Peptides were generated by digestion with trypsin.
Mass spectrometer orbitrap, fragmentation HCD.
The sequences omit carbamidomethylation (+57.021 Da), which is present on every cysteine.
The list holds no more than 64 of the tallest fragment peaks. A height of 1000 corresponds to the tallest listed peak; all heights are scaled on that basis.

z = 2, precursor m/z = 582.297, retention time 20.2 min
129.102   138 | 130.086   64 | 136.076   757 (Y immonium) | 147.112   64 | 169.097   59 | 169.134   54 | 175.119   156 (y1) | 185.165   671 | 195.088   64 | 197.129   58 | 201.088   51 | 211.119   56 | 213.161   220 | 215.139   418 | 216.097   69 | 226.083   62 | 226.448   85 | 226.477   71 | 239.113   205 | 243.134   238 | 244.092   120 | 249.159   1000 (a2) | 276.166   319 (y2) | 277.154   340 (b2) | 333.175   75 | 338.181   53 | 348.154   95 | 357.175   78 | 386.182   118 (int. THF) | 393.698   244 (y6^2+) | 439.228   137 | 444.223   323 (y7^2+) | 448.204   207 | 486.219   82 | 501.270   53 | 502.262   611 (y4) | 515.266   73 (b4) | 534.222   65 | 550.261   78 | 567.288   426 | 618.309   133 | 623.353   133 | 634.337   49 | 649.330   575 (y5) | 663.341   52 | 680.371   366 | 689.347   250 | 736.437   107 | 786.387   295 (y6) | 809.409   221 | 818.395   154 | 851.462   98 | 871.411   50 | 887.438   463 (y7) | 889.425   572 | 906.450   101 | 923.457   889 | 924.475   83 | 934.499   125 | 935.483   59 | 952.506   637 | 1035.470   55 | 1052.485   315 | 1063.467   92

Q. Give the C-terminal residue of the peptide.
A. Arginine, symbol R.

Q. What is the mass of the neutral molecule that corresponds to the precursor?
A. (m/z − 1.00728) × 2 = 1162.579 Da.

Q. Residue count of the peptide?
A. Peptide length = 9 residues.

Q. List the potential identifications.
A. YITHFPETR - 0.99
Probable co-eluting peptide: LYAEAGLDGEK, charge 2, m/z 583.29; its peaks: 147.112 is y1, 333.175 is y3, 448.204 is y4, 618.309 is y6, 689.347 is y7, 818.395 is y8, 889.425 is y9, 1052.485 is y10